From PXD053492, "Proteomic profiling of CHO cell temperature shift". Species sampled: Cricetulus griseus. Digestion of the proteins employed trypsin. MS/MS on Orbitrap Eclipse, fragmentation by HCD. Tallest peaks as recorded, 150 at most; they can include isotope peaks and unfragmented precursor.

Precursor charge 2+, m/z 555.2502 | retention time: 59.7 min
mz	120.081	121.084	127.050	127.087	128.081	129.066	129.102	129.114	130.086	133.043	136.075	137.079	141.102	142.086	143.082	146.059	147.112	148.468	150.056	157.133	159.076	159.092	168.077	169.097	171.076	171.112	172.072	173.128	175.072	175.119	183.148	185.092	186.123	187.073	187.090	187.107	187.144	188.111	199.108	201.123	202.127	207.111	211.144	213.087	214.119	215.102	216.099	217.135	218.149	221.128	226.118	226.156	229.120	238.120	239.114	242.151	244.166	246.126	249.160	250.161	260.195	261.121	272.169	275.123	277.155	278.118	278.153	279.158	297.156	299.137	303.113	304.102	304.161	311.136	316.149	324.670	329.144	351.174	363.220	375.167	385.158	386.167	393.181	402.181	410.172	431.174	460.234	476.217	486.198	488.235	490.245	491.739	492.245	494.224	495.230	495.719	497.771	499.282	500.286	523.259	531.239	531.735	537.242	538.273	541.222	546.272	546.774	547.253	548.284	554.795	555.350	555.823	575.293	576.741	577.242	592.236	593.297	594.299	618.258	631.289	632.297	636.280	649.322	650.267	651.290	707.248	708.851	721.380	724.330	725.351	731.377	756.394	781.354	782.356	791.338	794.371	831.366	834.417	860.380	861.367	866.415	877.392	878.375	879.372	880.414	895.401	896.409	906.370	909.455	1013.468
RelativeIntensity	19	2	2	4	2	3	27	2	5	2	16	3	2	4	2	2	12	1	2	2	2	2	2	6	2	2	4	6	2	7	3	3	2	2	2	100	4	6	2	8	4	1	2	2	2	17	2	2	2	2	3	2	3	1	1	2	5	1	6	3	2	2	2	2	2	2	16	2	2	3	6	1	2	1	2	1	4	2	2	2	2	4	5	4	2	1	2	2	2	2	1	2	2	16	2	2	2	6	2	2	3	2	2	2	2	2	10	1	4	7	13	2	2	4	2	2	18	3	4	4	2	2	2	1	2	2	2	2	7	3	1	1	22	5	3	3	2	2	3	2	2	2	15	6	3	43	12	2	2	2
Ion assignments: 187.107 (a2), 895.401 (y8), 129.102 (y1-H2O), 781.354 (y7), 593.297 (y5), 215.102 (b2), 494.224 (y4), 278.153 (y2), 878.375 (y8-NH3), 896.409 (y8 M+1), 147.112 (y1), 201.123 (int(VT)), 724.330 (y6), 879.372 (y8-NH3 M+1), 303.113 (int(NGM)), 173.128 (int(VT-CO)), 188.111 (a2 M+1), 782.356 (y7 M+1), 130.086 (y1-NH3), 393.181 (y3), 386.167 (b4), 172.072 (int(NG)), 402.181 (int(VNGM)), 329.144 (b3), 594.299 (y5 M+1), 877.392 (y8-H2O), 214.119 (int(VN)), 375.167 (y3-H2O), 316.149 (int(VTD)), 279.158 (y2 M+1), 476.217 (y4-H2O), 261.121 (y2-NH3), 186.123 (int(VN-CO)), 575.293 (y5-H2O), 495.230 (y4 M+1), 297.156 (y5(2+)), 311.136 (b3-H2O)
Proposed sequence: DVNGMVTDMK
Estimated probability: 99%
Alternatives: none
Mods: none | Molecular formula: C44H76N12O17S2 | Monoisotopic mass: 1108.4893 Da | Share of listed intensity explained: 56% | Bonds covered: 8 of 9 | Measured neutral mass: 1108.486 Da | Residues the ladder does not order: D1-V2